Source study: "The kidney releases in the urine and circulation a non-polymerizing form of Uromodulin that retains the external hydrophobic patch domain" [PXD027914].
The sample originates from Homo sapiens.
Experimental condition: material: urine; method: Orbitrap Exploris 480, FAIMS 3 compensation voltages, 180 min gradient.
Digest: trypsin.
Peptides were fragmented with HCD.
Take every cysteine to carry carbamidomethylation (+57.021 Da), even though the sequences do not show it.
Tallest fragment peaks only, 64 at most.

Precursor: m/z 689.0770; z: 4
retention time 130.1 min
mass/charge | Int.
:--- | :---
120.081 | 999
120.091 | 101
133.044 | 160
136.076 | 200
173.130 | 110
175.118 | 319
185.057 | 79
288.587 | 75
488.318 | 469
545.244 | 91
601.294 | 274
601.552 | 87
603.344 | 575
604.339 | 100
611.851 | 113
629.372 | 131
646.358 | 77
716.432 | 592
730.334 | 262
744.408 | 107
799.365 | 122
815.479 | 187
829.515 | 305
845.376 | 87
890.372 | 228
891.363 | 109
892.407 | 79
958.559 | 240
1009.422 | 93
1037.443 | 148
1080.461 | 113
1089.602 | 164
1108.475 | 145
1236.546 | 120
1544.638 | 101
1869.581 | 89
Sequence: SRELDECFAQANDQMEILDSLIR
Certainty: almost certain, 99%
Mods: only the fixed ones
Share of listed intensity explained: 69%
Cleavages seen: 13 of 22
Organism: Homo sapiens
Observed mass: 2752.279 Da
Residues the ladder does not order: S1-D5, A11-Q14, S20-I22
Fragment matches: 175.118 is y1 +R; 488.318 is y4 +SLI; 603.344 is y5 +D; 716.432 is y6 +L; 829.515 is y7 +I; 958.559 is y8 +E; 1089.602 is y9 +M; 601.294 is b5; 730.334 is b6 +E; 890.372 is b7 +C; 1037.443 is b8 +F; 1108.475 is b9 +A; 1236.546 is b10 +Q; 120.081 is imm F; 133.044 is imm C(cam)